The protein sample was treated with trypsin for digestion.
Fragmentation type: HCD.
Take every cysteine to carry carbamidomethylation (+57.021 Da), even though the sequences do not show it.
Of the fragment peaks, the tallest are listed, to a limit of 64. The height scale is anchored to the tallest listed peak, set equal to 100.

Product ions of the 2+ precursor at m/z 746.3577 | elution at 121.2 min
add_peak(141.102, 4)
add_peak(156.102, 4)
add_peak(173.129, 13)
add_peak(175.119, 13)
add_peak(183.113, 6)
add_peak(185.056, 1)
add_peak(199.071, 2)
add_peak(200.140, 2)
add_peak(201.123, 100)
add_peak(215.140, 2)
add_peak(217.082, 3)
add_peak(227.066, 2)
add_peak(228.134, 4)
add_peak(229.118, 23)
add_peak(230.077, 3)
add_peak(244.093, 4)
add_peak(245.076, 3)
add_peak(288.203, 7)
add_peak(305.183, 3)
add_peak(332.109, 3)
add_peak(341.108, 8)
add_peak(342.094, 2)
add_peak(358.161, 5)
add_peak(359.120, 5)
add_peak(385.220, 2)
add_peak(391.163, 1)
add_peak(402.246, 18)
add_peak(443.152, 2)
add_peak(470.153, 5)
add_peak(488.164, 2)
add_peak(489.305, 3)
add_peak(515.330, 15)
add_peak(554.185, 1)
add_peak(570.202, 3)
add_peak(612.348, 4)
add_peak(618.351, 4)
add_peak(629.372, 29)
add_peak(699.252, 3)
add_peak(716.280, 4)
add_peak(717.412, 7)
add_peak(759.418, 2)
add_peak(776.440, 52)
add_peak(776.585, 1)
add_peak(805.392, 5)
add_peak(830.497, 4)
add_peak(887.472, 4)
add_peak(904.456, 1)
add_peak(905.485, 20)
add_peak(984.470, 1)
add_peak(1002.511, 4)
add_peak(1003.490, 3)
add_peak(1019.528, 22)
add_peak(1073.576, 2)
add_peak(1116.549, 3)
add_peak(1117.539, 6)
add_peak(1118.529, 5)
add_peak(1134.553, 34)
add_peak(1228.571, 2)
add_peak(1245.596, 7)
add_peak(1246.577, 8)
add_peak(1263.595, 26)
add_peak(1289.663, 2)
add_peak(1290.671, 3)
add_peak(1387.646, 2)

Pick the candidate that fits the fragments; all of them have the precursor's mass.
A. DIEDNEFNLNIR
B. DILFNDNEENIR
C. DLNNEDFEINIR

It's A: DIEDNEFNLNIR. Count of matched b and y ions: 13 for A, 5 for B and 6 for C.

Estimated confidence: near certain, 99%
Peak identities:
mz,ion
175.12,y1
200.14,internal-NL-CO
201.12,a2
217.08,internal-ED-CO
227.07,internal-ED-H2O
228.13,internal-NL
229.12,b2
230.08,internal-DN
244.09,internal-NE
245.08,internal-ED
288.20,y2
341.11,internal-EDN-H2O
358.16,b3
359.12,internal-EDN
385.22,y3-NH3
391.16,internal-NEF
402.25,y3
488.16,internal-EDNE
515.33,y4
570.20,b5-NH3
612.35,y5-NH3
629.37,y5
699.25,b6-NH3
716.28,b6
759.42,y6-NH3
776.44,y6
887.47,y7-H2O
905.49,y7
1019.53,y8
1116.55,y9-H2O
1134.55,y9
1245.60,y10-H2O
1246.58,y10-NH3
1263.60,y10